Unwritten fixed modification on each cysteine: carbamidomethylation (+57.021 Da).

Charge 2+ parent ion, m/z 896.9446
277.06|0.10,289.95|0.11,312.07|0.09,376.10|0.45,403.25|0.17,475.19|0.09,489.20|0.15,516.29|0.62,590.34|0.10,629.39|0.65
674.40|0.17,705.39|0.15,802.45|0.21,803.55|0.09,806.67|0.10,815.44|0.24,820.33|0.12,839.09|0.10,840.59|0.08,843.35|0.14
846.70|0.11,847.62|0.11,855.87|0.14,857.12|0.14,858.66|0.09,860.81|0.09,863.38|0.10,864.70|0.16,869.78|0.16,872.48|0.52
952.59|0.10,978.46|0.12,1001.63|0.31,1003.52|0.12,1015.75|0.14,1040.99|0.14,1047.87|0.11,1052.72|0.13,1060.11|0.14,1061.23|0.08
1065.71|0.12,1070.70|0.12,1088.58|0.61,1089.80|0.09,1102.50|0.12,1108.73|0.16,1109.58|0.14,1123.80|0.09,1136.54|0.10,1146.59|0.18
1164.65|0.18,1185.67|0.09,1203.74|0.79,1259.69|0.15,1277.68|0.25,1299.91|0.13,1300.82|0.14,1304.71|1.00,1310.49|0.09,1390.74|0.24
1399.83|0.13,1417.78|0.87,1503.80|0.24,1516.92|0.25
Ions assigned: 403.25 (y3 +IDR) | 516.29 (y4 +L) | 629.39 (y5 +I) | 815.44 (y6 +W) | 872.48 (y7 +G) | 1001.63 (y8 +E) | 1088.58 (y9 +S) | 1203.74 (y10 +D) | 1304.71 (y11 +T) | 1417.78 (y12 +L) | 1516.92 (y13 +V) | 277.06 (b2 +M(+15.99)E) | 376.10 (b3 +V) | 489.20 (b4 +L) | 590.34 (b5 +T) | 705.39 (b6 +D) | 978.46 (b9 +SEG) | 1164.65 (b10 +W) | 1277.68 (b11 +I) | 1390.74 (b12 +L) | 1503.80 (b13 +I) | 1070.70 (y9-H2O) | 1185.67 (y10-H2O) | 1399.83 (y12-H2O) | 1146.59 (b10-H2O) | 1259.69 (b11-H2O)
Putative peptide: M(+15.99)EVLTDSEGWILIDR [99%]
Precursor error: +1.9 ppm
Matched intensity: 66%
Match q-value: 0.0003
Neutral mass: 1791.875 Da
Residues whose order the peaks leave open: M1-E2, D14-R15

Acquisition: Species listed for the study: Mus musculus and Rattus norvegicus. Recorded for this sample: material: brain membrane fraction; treatment: affinity purification with anti-TAFA1; method: Orbitrap Elite, CID top10. The proteins had been digested by trypsin. The spectra were recorded with CID fragmentation. The fragment scans are low resolution (about ±0.5 m/z).